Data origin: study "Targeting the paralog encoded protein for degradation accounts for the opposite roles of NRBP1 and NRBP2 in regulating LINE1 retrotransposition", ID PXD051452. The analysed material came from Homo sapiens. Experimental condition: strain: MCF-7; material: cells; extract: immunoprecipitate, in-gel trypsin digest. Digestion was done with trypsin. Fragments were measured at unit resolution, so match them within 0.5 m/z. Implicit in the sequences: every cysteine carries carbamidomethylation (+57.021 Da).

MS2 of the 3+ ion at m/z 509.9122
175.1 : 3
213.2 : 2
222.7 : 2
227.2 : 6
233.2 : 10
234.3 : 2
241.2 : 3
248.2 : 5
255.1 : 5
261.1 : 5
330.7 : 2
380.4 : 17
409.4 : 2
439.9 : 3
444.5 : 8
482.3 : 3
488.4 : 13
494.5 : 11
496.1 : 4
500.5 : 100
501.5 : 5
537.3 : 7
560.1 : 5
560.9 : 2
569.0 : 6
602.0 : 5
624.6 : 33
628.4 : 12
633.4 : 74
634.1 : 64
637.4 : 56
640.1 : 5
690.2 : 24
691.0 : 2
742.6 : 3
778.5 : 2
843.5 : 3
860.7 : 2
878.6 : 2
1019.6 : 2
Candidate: [+26.0157]-EVAGHTEQLQM[+15.9949]SR, 80% / another sequence or form, 20%
Neutral mass: 1526.715 Da
Fragment annotation: {"y1": 175.1, "y3": 409.4, "y4": 537.3, "y6": 778.5, "y10++": 602.0, "y11++": 637.4, "b2": 255.1, "b8++": 439.9, "b11++": 634.1, "y11-H2O++": 628.4, "a2": 227.2}